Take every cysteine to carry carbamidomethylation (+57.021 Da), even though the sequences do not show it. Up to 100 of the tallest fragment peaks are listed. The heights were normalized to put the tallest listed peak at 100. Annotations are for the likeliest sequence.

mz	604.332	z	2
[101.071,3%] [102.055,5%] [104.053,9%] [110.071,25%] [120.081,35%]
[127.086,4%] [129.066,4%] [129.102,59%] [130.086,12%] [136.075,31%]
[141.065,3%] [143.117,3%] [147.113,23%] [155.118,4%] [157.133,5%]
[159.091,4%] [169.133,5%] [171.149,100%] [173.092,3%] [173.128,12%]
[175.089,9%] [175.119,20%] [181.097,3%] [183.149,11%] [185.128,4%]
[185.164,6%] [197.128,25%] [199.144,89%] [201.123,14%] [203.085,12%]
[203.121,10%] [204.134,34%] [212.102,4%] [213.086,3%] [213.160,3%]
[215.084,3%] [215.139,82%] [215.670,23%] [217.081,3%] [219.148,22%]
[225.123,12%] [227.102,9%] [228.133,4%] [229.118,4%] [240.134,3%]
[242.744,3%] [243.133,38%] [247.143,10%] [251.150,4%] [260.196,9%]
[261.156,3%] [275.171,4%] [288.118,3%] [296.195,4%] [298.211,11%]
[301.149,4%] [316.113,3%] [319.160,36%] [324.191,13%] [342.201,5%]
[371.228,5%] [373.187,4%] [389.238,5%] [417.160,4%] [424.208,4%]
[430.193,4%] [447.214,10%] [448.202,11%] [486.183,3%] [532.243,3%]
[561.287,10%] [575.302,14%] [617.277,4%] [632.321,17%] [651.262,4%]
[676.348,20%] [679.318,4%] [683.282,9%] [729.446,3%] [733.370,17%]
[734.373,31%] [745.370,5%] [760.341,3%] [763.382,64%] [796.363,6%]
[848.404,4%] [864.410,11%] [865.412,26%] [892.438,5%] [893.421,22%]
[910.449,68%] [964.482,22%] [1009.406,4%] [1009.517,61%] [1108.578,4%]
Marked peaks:
147.113 y1+ +K
260.196 y2+ +L
389.238 y3+ +E
575.302 y5+ +GE
676.348 y6+ +T
763.382 y7+ +S
910.449 y8+ +F
1009.517 y9+ +V
1108.578 y10+ +V
199.144 b2+ +VV
298.211 b3+ +V
129.102 y1-H2O+
130.086 y1-NH3+
371.228 y3-H2O+
745.370 y7-H2O+
373.187 y7-H2O++
892.438 y8-H2O+
893.421 y8-NH3+
447.214 y8-NH3++
171.149 a2+
215.139 EL-CO internal
219.148 VF-CO internal
225.123 EL-H2O internal
243.133 EL internal
247.143 VF internal
288.118 TGE internal
316.113 GEE internal
417.160 TGEE internal
102.055 immonium E
120.081 immonium F
Best candidate: VVVFSTGEELK
P(correct): 0.99
Lower-ranked matches: none
Modifications: none | Molecular formula: C55H90N12O18 | Monoisotopic mass: 1206.6496 Da | Bond coverage: 9 of 10 | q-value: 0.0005 | Stretches of unproven order: G7-E8

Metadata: Sample conditions: organism: microbial mat metagenome (Epsilon- and Gammaproteobacteria); material: filamentous microbial biofilm; setting: shallow-water marine gas vent, about 3 m depth; extract: total protein, Laemmli buffer and urea, in-gel trypsin digest; method: label-free nanoLC-MS/MS, C18, Q Exactive HF, data-dependent acquisition. Enzyme: trypsin.